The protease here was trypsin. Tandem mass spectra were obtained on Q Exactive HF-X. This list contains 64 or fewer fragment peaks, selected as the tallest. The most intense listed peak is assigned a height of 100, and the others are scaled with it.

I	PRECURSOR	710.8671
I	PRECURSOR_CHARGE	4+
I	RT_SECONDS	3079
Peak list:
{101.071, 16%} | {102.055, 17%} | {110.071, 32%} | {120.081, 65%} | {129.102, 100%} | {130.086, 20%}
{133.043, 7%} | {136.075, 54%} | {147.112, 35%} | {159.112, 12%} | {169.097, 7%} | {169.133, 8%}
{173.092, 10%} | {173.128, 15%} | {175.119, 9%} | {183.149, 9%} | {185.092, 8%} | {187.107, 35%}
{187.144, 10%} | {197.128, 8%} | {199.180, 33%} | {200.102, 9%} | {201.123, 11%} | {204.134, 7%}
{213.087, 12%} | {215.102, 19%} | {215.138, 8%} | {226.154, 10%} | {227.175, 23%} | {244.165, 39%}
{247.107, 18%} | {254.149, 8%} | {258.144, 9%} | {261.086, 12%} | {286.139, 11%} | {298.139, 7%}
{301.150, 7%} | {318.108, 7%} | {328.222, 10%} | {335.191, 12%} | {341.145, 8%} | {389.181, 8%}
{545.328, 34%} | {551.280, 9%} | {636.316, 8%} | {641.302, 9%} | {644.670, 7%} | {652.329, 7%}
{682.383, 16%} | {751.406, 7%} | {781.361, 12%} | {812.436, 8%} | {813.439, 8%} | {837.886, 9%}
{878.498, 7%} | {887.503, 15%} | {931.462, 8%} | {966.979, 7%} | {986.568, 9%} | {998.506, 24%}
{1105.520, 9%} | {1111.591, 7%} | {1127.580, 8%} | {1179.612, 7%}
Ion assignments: 129.102 -> y1-H2O, 136.075 -> immonium Y, 147.112 -> y1, 545.328 -> y5, 199.180 -> a2, 110.071 -> immonium H, 998.506 -> y9, 227.175 -> b2, 130.086 -> y1-NH3, 102.055 -> immonium E, 101.071 -> immonium Q, 682.383 -> b7, 335.191 -> y3, 328.222 -> b3, 837.886 -> y14-NH3++, 551.280 -> internal PAEGPV, 636.316 -> y11++, 254.149 -> internal GPV, 133.043 -> immonium C(cam), 878.498 -> b9, 298.139 -> internal PAE, 1111.591 -> y10, 301.150 -> internal TAQ
Sequence: LITPAEGPVVTAQYEC[Carbamidomethyl]LGC[Carbamidomethyl]VHPISTK
Confidence: 90%
Formula: C125H202N32O39S2; Precursor error: +5.1 ppm; Bond coverage: 10 of 25; Precursor neutral mass: 2839.439 Da; Order taken from the database: P4-G7, P8-V9, V10-E15, G18-H21, P22-I23, S24-T25